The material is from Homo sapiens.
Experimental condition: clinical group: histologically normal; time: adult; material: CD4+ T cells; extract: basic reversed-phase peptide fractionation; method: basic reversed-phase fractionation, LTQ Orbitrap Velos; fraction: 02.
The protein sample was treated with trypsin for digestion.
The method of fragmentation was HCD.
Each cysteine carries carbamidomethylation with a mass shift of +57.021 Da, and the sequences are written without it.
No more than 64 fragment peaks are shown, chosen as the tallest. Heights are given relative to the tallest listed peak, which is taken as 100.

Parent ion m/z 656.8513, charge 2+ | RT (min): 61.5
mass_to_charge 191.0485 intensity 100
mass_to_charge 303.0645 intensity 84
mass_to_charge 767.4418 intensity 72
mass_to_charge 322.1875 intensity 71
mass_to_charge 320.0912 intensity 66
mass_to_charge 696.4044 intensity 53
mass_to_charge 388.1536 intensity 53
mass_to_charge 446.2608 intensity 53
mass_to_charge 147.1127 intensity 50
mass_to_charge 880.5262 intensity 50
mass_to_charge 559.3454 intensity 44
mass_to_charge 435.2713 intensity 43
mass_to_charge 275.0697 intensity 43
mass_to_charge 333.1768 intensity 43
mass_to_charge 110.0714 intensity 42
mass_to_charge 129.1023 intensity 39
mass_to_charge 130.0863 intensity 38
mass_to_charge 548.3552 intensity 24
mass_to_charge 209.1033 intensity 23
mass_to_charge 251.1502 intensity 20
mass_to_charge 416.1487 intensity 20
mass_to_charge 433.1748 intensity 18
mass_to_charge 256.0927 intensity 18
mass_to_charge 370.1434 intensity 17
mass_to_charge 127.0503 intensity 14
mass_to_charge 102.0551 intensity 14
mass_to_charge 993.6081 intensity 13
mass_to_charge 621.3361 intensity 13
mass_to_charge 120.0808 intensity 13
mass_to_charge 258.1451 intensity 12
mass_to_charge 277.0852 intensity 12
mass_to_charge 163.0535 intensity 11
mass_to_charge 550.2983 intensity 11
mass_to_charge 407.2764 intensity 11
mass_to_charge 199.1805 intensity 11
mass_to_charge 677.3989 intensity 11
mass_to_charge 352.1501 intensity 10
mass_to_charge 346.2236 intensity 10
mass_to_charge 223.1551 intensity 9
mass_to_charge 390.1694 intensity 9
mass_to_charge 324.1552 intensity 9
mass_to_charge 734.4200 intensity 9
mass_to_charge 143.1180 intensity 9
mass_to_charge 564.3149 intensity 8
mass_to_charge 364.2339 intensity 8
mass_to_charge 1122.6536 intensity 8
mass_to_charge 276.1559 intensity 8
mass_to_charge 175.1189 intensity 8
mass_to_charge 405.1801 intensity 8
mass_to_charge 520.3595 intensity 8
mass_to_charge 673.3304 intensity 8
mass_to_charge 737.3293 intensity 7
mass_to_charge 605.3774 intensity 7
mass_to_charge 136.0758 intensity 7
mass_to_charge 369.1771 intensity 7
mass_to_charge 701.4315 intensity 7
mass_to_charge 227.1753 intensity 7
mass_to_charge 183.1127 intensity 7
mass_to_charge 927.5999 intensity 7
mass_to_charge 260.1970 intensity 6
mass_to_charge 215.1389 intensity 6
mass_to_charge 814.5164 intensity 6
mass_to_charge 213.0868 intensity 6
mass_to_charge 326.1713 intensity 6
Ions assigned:
m/z 147.1127: y1 +K
m/z 276.1559: y2 +E
m/z 333.1768: y3 +G
m/z 446.2608: y4 +L
m/z 559.3454: y5 +L
m/z 696.4044: y6 +H
m/z 767.4418: y7 +A
m/z 880.5262: y8 +L
m/z 993.6081: y9 +L
m/z 1122.6536: y10 +E
m/z 191.0485: b1 +[Carbamyl]-M[Oxidation]
m/z 320.0912: b2 +E
m/z 433.1748: b3 +L
m/z 129.1023: y1-H2O
m/z 130.0863: y1-NH3
m/z 258.1451: y2-H2O
m/z 256.0927: b2-CH4SO
m/z 369.1771: b3-CH4SO
m/z 163.0535: a1
m/z 405.1801: a3
m/z 199.1805: internal LL-CO
m/z 209.1033: internal AH
m/z 223.1551: internal HL-CO
m/z 227.1753: internal LL
m/z 251.1502: internal HL
m/z 322.1875: internal LAH
m/z 364.2339: internal HLL
m/z 435.2713: internal LLAH
m/z 102.0551: E immonium
m/z 110.0714: H immonium
Top candidate: [Carbamyl]-M[Oxidation]ELLAHLLGEK
Estimated confidence: 0.99
Modified residues: carbamylation on the N-terminus and oxidation on M1 | Formula: C57H97N15O18S | Calculated monoisotopic mass: 1311.6857 Da | Share of listed intensity explained: 66% | Source protein: Glutathione S-transferase kappa 1 (GSTK1, Q9Y2Q3) | Protein positions: 203-213 | Precursor neutral mass: 1311.688 Da | Stretches of unproven order: none